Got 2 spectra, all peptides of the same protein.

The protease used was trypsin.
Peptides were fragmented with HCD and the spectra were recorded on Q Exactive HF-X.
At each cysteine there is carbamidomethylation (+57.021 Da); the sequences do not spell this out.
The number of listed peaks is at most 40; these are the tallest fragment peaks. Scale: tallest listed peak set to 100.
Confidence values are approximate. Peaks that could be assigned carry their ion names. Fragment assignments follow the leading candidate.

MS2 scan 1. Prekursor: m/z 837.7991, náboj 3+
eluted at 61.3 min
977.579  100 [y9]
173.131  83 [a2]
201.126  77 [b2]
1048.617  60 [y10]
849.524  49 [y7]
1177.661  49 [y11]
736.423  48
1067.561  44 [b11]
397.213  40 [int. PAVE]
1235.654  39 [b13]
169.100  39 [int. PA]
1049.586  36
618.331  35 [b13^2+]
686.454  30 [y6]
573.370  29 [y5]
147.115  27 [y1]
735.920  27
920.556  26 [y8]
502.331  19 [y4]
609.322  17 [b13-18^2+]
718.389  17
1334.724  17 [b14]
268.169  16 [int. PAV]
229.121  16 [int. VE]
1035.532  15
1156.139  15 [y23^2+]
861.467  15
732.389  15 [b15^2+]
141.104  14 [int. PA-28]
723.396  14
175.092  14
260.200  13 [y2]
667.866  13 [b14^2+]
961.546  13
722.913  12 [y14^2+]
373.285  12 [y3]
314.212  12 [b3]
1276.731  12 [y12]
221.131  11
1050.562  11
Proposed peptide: TVISNIHSGGTPAVEAGAYIAELIK
Certainty: almost certain, 99%

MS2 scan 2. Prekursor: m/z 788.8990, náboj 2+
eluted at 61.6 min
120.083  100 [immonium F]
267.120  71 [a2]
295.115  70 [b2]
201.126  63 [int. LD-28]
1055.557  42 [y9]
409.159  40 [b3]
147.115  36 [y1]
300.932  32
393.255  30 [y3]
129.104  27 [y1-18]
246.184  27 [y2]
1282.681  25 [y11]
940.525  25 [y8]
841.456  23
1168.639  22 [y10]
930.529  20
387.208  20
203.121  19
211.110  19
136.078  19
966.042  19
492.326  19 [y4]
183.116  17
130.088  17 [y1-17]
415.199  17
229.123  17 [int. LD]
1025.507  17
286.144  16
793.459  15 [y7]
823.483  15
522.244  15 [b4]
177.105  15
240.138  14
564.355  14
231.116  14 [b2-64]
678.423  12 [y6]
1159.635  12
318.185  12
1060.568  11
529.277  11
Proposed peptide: M[+15.9949]FNLDFDSVVFVK
Certainty: almost certain, 99%

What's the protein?
Ethanolamine ammonia-lyase small subunit (eutC, A0AAW9JZT4, Carnobacterium maltaromaticum).

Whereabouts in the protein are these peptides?
MFNLDFDSVVFVK (198-210), TVISNIHSGGTPAVEAGAYIAELIK (263-287).

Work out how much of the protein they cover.
The peptides include 38 of the 303 residues of the protein (13%).